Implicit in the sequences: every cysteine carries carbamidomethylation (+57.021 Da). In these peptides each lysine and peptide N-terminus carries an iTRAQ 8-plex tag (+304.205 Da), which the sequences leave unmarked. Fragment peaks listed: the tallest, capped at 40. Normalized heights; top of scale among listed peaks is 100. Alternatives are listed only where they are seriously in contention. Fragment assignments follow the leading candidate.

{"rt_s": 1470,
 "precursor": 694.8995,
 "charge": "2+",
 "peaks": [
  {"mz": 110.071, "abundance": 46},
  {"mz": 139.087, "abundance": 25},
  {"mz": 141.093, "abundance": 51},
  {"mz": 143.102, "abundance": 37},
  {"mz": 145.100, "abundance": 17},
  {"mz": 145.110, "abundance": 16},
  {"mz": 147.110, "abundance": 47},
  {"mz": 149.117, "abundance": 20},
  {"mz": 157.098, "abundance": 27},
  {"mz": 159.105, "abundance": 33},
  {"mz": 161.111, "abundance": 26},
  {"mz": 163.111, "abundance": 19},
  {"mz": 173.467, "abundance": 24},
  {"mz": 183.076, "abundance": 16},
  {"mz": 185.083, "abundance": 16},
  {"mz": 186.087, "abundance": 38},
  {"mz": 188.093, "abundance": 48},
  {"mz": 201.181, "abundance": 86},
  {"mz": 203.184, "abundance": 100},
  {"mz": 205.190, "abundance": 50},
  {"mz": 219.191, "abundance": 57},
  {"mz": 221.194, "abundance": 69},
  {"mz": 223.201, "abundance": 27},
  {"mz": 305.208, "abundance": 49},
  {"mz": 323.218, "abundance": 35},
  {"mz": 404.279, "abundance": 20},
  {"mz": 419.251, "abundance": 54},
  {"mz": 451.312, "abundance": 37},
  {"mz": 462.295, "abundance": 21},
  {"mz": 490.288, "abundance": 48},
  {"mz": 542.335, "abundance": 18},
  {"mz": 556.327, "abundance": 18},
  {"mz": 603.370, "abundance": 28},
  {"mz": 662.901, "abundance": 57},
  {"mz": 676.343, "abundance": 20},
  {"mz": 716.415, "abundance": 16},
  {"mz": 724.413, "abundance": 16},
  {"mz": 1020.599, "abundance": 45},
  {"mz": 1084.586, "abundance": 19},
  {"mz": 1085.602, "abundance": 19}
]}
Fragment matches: {"419.251": "b1", "451.312": "y1", "462.295": "a2", "490.288": "b2", "603.370": "b3", "662.901": "precursor-CH4SO++"}
Possible sequences:
#1 NALTM[Oxidation]SK | 0.45
#2 anything else | 0.55

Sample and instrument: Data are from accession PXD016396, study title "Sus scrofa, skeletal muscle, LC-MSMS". The sample originates from Sus scrofa domesticus. Proteolytic enzyme: trypsin. For these measurements the instrument was Orbitrap Fusion and fragmentation was done by HCD.